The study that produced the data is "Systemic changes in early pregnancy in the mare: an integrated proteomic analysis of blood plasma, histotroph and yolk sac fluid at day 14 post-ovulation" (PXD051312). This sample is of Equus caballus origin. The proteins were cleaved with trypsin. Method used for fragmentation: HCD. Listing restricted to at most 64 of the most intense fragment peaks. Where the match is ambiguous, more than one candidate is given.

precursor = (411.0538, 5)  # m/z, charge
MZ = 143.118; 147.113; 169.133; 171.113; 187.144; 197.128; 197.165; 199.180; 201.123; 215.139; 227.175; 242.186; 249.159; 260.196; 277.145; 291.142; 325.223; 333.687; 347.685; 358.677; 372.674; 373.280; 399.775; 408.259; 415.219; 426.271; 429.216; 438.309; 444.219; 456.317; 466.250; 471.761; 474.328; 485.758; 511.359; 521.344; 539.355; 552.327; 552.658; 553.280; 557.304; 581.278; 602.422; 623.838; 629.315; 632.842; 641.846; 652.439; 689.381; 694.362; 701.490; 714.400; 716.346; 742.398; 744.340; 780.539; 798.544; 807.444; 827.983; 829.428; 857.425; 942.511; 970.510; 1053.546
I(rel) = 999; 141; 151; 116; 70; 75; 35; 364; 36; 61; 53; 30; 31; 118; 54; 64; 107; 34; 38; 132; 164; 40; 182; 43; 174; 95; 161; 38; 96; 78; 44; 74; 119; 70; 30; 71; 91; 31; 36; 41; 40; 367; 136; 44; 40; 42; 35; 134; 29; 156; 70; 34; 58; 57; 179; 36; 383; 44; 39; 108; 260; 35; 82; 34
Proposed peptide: GILIDTARHYLPVKTILK, probability 99%
Calculated mass: 2050.2303 Da | Intensity explained: 47% | Bond coverage: 10 of 17 | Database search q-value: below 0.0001 | From protein: Beta-hexosaminidase (HEXB, F6VE62) | Species: Equus caballus | Observed mass: 2050.233 Da | Order not shown by the fragments: G1-I2, D5-Y10
Ion assignments: y_1 at 147.113, y_2 at 260.196, y_3 at 373.280, y_3(2+) at 187.144, y_4 at 474.328, y_5 at 602.422, y_6 at 701.490, y_7 at 798.544, y_7(2+) at 399.775, y_8(2+) at 456.317, y_14(2+) at 827.983, y_14(3+) at 552.327, b_2 at 171.113, y_2-H2O at 242.186, y_7-H2O at 780.539, a_2 at 143.118, int. PVK at 325.223, int. PVKT at 426.271, int. LPVK at 438.309, int. DTAR at 444.219, int. TARH at 466.250, int. PVKTI at 539.355, int. PVKTIL at 652.439, y_14(3+) 13C at 552.658